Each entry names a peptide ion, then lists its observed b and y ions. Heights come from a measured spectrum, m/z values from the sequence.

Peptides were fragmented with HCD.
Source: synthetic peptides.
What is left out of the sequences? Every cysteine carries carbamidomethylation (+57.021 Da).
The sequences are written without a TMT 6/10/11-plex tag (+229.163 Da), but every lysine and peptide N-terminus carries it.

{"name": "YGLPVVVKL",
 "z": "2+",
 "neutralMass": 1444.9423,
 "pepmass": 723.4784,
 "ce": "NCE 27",
 "mz_array": [393.234, 450.255, 489.360, 563.339, 588.428, 657.931, 687.497, 759.460, 858.529, 883.618, 957.597, 996.702, 1053.723],
 "intensity_array": [24, 14, 18, 100, 12, 46, 12, 11, 8, 83, 7, 5, 15],
 "annotation": ["b1+", "b2+", "y2+", "b3+", "y3+", "b8++", "y4+", "b5+", "b6+", "y6+", "b7+", "y7+", "y8+"]}

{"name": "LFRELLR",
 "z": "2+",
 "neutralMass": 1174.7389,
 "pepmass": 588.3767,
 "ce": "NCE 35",
 "mz_array": [175.119, 288.203, 343.254, 388.237, 401.287, 417.253, 444.779, 490.323, 501.321, 530.330, 646.424, 686.431, 775.466, 833.499, 888.550, 1001.635],
 "intensity_array": [100, 5, 21, 5, 22, 3, 6, 6, 16, 10, 8, 2, 14, 9, 13, 51],
 "annotation": ["y1+", "y2+", "b1+", "b4++", "y3+", "y6++", "b5++", "b2+", "b6++", "y4+", "b3+", "y5+", "b4+", "y6+", "b5+", "b6+"]}

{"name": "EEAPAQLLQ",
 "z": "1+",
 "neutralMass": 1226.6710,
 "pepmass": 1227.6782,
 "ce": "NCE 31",
 "mz_array": [147.076, 260.160, 359.213, 488.255, 501.303, 559.292, 656.345, 669.393, 727.382, 740.430, 855.441, 968.525, 1081.609],
 "intensity_array": [3, 3, 19, 67, 2, 100, 16, 16, 37, 4, 98, 71, 42],
 "annotation": ["y1+", "y2+", "b1+", "b2+", "y4+", "b3+", "b4+", "y6+", "b5+", "y7+", "b6+", "b7+", "b8+"]}